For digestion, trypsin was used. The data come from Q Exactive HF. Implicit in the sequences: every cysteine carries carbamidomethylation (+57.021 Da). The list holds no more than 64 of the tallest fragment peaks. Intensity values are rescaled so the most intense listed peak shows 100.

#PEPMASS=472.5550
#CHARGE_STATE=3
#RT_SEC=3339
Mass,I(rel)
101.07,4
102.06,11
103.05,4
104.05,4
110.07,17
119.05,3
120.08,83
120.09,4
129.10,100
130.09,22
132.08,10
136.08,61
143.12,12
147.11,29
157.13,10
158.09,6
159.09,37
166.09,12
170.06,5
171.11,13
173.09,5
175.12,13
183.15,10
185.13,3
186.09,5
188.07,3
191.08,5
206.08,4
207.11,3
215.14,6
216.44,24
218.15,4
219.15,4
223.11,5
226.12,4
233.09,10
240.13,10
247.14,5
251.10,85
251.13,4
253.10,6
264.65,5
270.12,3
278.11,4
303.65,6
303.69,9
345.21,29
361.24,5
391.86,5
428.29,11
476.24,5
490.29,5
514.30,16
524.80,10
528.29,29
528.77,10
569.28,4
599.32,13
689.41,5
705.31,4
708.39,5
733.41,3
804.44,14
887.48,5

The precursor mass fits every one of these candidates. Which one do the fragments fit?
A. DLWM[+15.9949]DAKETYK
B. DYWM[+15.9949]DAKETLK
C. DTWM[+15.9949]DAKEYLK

B fits best. Matches (b and y ions) = 1 for A, 8 for B and 1 for C.

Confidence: almost certain
Peaks accounted for: 147.11 = y1, 361.24 = y3, 490.29 = y4, 689.41 = y6, 345.21 = y6²⁺, 804.44 = y7, 476.24 = y8²⁺, 569.28 = y9²⁺, 129.10 = y1-H2O, 130.09 = y1-NH3, 887.48 = y8-CH4SO, 251.10 = a2, 102.06 = Imm-E, 104.05 = Imm-M, 136.08 = Imm-Y, 159.09 = Imm-W